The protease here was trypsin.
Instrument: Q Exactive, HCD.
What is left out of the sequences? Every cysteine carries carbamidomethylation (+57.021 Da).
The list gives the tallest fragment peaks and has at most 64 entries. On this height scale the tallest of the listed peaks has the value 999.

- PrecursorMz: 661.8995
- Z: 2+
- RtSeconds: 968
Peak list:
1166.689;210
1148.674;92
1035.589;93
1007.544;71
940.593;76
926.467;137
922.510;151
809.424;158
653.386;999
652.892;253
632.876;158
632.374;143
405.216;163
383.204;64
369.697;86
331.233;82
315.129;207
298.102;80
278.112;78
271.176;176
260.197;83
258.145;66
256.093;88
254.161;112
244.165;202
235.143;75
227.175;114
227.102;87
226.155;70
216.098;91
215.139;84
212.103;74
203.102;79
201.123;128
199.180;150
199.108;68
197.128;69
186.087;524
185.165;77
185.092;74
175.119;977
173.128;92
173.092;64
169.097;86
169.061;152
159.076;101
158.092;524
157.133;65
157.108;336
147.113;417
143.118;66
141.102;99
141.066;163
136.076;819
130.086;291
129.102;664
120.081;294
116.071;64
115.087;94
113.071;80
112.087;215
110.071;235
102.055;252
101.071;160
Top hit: RPEVQQAIILR
Chance of being right: 99%
Alternatives: nothing close
Modifications: none
Elemental formula: C58H103N19O16
Theoretical neutral mass: 1321.7830 Da
Precursor error: +1.1 ppm
Intensity explained: 42%
Backbone bonds with an ion: 8 of 10
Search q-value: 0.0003
Neutral mass: 1321.784 Da
Peak identities: 101.071 -> immonium Q | 102.055 -> immonium E | 112.087 -> immonium R-NH3 | 157.108 -> y1-H2O | 158.092 -> y1-NH3 | 175.119 -> y1 | 254.161 -> b2 | 271.176 -> y2-NH3 | 369.697 -> b6^2+ | 383.204 -> b3 | 405.216 -> b7^2+ | 652.892 -> precursor-H2O^2+ | 653.386 -> precursor-NH3^2+ | 809.424 -> b7 | 922.510 -> b8 | 940.593 -> y8 | 1035.589 -> b9 | 1148.674 -> b10 | 1166.689 -> y10